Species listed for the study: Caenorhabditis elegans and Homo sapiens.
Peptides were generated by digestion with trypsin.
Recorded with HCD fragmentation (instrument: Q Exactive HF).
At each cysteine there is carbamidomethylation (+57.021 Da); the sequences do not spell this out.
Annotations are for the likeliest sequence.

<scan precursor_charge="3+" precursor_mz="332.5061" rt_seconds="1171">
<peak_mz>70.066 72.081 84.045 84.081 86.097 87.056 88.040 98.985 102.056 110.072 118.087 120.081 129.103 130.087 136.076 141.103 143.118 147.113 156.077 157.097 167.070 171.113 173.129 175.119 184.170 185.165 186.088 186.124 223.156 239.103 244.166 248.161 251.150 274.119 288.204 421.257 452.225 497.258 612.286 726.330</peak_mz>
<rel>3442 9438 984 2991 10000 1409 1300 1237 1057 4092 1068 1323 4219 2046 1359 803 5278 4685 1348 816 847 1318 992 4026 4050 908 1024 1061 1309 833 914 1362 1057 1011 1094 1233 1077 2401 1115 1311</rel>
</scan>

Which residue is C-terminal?
R, arginine.

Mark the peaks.
y1 +R at 175.119 | y5 at 497.258 | y6 +D at 612.286 | y7 +N at 726.330 | b2 +VG at 157.097 | a2 at 129.103 | internal GL-CO at 143.118 | internal GL at 171.113 | internal GGA at 186.088 | imm(V) at 72.081 | imm(L/I) at 86.097 | imm(N) at 87.056 | imm(D) at 88.040 | imm(H) at 110.072

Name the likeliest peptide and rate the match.
1) VGLNDGGAHR (0.99)

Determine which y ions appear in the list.
y1, y5, y6 and y7.

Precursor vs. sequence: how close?
The m/z should be 332.5054 in theory, so the error is +2.0 ppm.

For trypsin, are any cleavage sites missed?
Zero missed sites.

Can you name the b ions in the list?
b2.